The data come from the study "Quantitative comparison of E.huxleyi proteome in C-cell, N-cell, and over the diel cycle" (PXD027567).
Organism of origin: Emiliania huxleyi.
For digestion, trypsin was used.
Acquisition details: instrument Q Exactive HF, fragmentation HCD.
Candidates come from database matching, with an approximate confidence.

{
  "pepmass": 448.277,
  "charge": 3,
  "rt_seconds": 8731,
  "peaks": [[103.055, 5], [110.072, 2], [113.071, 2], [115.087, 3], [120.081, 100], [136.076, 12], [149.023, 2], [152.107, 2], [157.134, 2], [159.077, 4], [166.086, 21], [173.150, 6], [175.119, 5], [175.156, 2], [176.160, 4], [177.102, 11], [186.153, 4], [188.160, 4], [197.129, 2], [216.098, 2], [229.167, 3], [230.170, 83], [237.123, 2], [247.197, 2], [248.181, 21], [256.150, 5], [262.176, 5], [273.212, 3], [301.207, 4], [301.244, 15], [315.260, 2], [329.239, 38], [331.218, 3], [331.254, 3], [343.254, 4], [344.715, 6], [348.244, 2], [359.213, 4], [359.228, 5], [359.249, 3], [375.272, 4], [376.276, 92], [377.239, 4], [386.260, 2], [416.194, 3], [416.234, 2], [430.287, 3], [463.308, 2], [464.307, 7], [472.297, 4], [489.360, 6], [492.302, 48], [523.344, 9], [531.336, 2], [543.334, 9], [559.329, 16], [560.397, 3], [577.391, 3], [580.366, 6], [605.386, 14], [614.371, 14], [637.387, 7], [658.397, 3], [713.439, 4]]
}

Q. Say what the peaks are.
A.
* 376.276 = y1
* 523.344 = y2
* 262.176 = y2 2+
* 580.366 = y3
* 637.387 = y4
* 329.239 = b1
* 492.302 = b2
* 605.386 = b3
* 359.249 = y1-NH3
* 301.244 = a1
* 464.307 = a2
* 577.391 = a3
* 159.077 = internal TG
* 216.098 = internal TGG
* 120.081 = immonium F
* 136.076 = immonium Y
* 230.170 = tag ion

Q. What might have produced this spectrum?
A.
* [TMT6plex]-VYLTGGFK[TMT6plex]	firm, 99%

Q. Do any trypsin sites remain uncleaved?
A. It has none.

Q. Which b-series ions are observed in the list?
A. b1, b2 and b3.

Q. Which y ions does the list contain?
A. y1, y2, y3 and y4.

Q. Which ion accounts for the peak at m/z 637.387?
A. m/z: 637.387 | Ion: y4 | Description: the last 4 residues (GGFK), charge 1+